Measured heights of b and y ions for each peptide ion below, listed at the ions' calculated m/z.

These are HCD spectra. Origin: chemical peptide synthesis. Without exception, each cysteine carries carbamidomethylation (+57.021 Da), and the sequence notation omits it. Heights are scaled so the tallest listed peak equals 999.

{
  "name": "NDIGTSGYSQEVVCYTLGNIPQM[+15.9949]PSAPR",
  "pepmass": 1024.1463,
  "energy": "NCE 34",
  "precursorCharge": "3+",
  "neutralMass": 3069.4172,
  "mzs": [175.119, 230.077, 272.172, 343.161, 501.230, 1126.567, 1397.721],
  "intensities": [999, 158, 469, 104, 109, 163, 624],
  "assignment": ["y1", "b2", "y2", "b3", "b5", "y10", "y13"]
}

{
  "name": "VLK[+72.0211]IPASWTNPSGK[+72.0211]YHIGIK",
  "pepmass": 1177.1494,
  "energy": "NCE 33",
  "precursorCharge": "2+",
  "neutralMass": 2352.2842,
  "mzs": [147.113, 317.218, 413.276, 567.361, 730.425, 914.473, 987.562, 1171.647, 1285.690, 1386.738, 1572.817, 1659.849, 1827.939],
  "intensities": [48, 57, 999, 90, 55, 119, 62, 288, 123, 117, 100, 58, 361],
  "assignment": ["y1", "y3", "b3", "y5", "y6", "y16^2", "y8", "y10", "y11", "y12", "y13", "y14", "y16"]
}

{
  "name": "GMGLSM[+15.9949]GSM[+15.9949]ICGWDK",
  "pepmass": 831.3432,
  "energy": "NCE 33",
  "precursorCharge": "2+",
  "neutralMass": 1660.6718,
  "mzs": [147.113, 189.069, 246.091, 262.140, 505.241],
  "intensities": [900, 374, 999, 746, 253],
  "assignment": ["y1", "b2", "b3", "y2", "y4"]
}

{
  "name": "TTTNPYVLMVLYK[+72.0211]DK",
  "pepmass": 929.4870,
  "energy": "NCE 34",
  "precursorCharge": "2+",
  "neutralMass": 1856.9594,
  "mzs": [147.113, 203.103, 262.140, 462.256, 625.319, 678.309, 738.403, 837.472, 968.512, 1081.596, 1180.665],
  "intensities": [356, 953, 231, 999, 949, 136, 808, 483, 540, 708, 233],
  "assignment": ["y1", "b2", "y2", "y3", "y4", "b6", "y5", "y6", "y7", "y8", "y9"]
}

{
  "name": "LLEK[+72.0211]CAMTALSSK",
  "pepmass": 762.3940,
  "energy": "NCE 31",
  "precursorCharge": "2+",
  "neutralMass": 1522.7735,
  "mzs": [147.113, 227.175, 234.145, 321.177, 356.218, 369.197, 434.261, 505.298, 510.249, 545.767, 556.334, 606.346, 737.386, 808.423, 1168.570, 1203.611, 1297.613, 1410.697],
  "intensities": [273, 999, 358, 689, 179, 27, 386, 303, 14, 38, 126, 395, 403, 573, 52, 1, 5, 1],
  "assignment": ["y1", "b2", "y2", "y3", "b3", "y7^2", "y4", "y5", "b8^2", "b9^2", "b4", "y6", "y7", "y8", "y10", "b10", "y11", "y12"]
}

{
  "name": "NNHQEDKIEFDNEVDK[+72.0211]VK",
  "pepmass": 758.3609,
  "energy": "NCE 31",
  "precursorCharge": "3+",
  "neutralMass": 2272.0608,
  "mzs": [147.113, 229.093, 246.181, 281.166, 366.152, 446.297, 494.211, 554.755, 561.324, 583.290, 623.253, 628.289, 660.393, 704.354, 738.280, 742.824, 768.401, 789.435, 807.345, 825.915, 866.375, 890.436, 903.478, 914.393, 954.465, 979.459, 1018.505, 1165.573, 1294.616, 1370.597, 1484.640, 1779.865],
  "intensities": [804, 999, 386, 25, 234, 216, 229, 294, 444, 91, 120, 40, 699, 20, 265, 15, 101, 431, 133, 140, 333, 298, 311, 44, 289, 203, 570, 509, 324, 25, 14, 18],
  "assignment": ["y1", "b2", "y2", "y4^2", "b3", "y3", "b4", "b9^2", "y4", "y9^2", "b5", "b10^2", "y5", "y11^2", "b6", "b12^2", "y12^2", "y6", "b13^2", "y13^2", "b7", "y14^2", "y7", "b15^2", "y15^2", "b8", "y8", "y9", "y10", "b11", "b12", "y14"]
}

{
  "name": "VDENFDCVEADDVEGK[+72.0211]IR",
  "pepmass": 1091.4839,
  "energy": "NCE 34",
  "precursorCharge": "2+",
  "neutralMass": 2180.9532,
  "mzs": [175.119, 215.103, 288.203, 344.145, 458.188, 488.319, 545.341, 605.257, 674.383, 720.284, 731.846, 773.452, 888.479, 1003.505, 1074.543, 1203.585, 1302.654],
  "intensities": [361, 251, 221, 121, 126, 47, 422, 100, 253, 42, 38, 414, 347, 340, 999, 947, 373],
  "assignment": ["y1", "b2", "y2", "b3", "b4", "y3", "y4", "b5", "y5", "b6", "y12^2", "y6", "y7", "y8", "y9", "y10", "y11"]
}

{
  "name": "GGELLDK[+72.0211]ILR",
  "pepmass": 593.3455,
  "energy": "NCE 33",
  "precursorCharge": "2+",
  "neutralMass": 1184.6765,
  "mzs": [115.050, 175.119, 244.093, 288.203, 357.177, 401.287, 415.261, 470.261, 471.803, 585.288, 601.403, 716.430, 785.404, 829.514, 898.488, 942.598, 1071.641],
  "intensities": [156, 192, 536, 151, 174, 112, 30, 24, 18, 8, 289, 988, 15, 999, 9, 317, 28],
  "assignment": ["b2", "y1", "b3", "y2", "b4", "y3", "y6^2", "b5", "y7^2", "b6", "y4", "y5", "b7", "y6", "b8", "y7", "y8"]
}

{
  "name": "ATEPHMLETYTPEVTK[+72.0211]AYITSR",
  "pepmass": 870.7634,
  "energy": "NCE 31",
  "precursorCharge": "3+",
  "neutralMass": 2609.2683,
  "mzs": [173.092, 175.119, 262.151, 363.199, 455.210, 455.753, 476.283, 506.277, 555.811, 620.333, 639.346, 667.287, 668.859, 710.383, 719.383, 780.371, 909.413, 910.499, 1010.461, 1011.547, 1110.615, 1124.546, 1173.525, 1175.070, 1218.586, 1239.658, 1336.711, 1437.758, 1599.736, 1600.822],
  "intensities": [221, 999, 377, 374, 28, 42, 394, 153, 16, 20, 326, 91, 270, 786, 212, 100, 115, 709, 132, 636, 202, 36, 122, 30, 22, 96, 211, 8, 23, 5],
  "assignment": ["b2", "y1", "y2", "y3", "b8^2", "y7^2", "y4", "y8^2", "y9^2", "y10^2", "y5", "b6", "y11^2", "y6", "y12^2", "b7", "b8", "y7", "b9", "y8", "y9", "b19^2", "b10", "b20^2", "b21^2", "y10", "y11", "y12", "b14", "y13"]
}

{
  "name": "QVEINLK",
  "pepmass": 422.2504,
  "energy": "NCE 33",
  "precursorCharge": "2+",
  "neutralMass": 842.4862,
  "mzs": [147.113, 228.134, 244.166, 260.197, 308.687, 357.177, 470.261, 616.366],
  "intensities": [462, 202, 47, 29, 22, 127, 88, 999],
  "assignment": ["y1", "b2", "y4^2", "y2", "y5^2", "b3", "b4", "y5"]
}